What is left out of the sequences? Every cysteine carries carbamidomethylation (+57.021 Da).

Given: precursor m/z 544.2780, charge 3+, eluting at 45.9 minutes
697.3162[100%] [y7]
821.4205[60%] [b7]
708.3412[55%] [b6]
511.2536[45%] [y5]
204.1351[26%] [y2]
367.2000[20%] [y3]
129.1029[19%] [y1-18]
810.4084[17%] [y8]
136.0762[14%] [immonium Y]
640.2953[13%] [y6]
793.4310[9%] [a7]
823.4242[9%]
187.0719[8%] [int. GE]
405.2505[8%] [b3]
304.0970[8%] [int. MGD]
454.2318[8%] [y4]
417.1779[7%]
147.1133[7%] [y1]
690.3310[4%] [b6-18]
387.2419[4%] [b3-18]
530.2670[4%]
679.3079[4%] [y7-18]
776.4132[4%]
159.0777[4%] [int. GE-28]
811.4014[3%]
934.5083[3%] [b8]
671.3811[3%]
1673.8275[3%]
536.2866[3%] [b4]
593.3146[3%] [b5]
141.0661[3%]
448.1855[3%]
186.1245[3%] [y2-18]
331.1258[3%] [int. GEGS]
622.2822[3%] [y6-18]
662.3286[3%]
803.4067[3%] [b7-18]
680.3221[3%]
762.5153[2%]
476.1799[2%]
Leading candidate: KYLMGDLLGEGSYGK
Assignment confidence: secure
Mods: none | Molecular formula: C73H115N17O23S | Monoisotopic mass: 1629.8072 Da | Intensity explained: 90% | Bond coverage: 12 of 14 | Protein: Serine/threonine-protein kinase STK11 (STK11, Q15831)

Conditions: Organism: Homo sapiens. Fragment ions were generated by HCD.